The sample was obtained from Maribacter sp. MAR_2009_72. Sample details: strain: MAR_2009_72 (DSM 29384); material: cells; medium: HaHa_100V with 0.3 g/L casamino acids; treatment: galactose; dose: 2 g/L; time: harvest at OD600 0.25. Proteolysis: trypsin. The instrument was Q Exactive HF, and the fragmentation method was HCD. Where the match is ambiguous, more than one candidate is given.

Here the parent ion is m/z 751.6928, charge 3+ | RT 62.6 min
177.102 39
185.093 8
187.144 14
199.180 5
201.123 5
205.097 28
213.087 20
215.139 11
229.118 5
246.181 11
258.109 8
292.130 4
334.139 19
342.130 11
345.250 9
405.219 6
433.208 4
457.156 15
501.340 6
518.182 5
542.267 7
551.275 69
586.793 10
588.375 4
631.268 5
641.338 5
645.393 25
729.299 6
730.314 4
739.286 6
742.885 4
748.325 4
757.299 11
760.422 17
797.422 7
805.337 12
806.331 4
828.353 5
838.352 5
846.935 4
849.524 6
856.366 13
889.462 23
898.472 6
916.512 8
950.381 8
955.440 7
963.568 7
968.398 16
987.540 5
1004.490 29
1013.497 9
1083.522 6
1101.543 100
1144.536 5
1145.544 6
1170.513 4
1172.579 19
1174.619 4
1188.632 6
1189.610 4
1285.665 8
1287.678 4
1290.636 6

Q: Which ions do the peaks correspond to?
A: 246.181 (y2); 345.250 (y3); 501.340 (y5); 588.375 (y6); 645.393 (y7); 760.422 (y8); 889.462 (y9); 1004.490 (y10); 1101.543 (y11); 551.275 (y11++); 1172.579 (y12); 586.793 (y12++); 1285.665 (y13); 205.097 (b2); 334.139 (b3); 433.208 (b4); 805.337 (b8); 968.398 (b9); 1083.522 (y11-H2O); 542.267 (y11-H2O++); 950.381 (b9-H2O); 177.102 (a2); 185.093 (int(PD-CO)); 201.123 (int(EV-CO)); 213.087 (int(PD)); 229.118 (int(EV)); 292.130 (int(AGY)); 342.130 (int(PDE)); 457.156 (int(PDED))

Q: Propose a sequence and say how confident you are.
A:
1. GFEVEDAGYLAPDEDGSGVVVK - 99%

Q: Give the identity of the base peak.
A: m/z 1101.543: y11, the last 11 residues (PDEDGSGVVVK), charge 1+.

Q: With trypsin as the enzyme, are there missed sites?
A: It has none.